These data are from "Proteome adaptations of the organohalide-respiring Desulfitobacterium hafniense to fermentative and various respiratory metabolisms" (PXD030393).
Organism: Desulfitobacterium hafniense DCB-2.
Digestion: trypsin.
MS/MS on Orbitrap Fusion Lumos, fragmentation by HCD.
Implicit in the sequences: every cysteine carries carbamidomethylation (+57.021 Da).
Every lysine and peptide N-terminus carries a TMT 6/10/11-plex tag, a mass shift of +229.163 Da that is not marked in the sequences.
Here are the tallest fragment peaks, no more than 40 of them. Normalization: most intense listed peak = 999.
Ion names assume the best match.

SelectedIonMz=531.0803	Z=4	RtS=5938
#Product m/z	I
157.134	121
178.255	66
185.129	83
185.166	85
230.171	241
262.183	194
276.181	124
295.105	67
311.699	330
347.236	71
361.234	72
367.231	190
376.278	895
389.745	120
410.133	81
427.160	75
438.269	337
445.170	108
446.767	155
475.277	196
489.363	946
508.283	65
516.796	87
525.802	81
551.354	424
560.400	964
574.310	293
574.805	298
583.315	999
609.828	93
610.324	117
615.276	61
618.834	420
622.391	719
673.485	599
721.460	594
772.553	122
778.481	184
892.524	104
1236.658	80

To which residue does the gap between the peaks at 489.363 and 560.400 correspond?
The two peaks differ by 71.037; this matches alanine (A), residue mass 71.037.

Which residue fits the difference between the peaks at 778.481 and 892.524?
Between the peaks lies a gap of 114.043, matching asparagine (N), for which the residue mass is 114.043.

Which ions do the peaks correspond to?
157.134: AI-CO internal
185.129: AI internal
230.171: intact tag
276.181: b(3)²⁺
311.699: b(4)²⁺
361.234: b(5)²⁺
367.231: b(1)
376.278: y(1)
389.745: b(6)²⁺
438.269: b(2)
446.767: b(7)²⁺
475.277: b(8)²⁺
489.363: y(2)
516.796: b(9)-H2O²⁺
525.802: b(9)²⁺
551.354: b(3)
560.400: y(3)
574.310: b(10)-H2O²⁺
574.805: b(10)-NH3²⁺
583.315: b(10)²⁺
609.828: b(11)-H2O²⁺
610.324: b(11)-NH3²⁺
618.834: b(11)²⁺
622.391: b(4)
673.485: y(4)
721.460: b(5)
772.553: y(5)
778.481: b(6)
892.524: b(7)
1236.658: b(11)

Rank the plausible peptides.
HAIAVGNGTDALVIALK
Estimated probability: 99%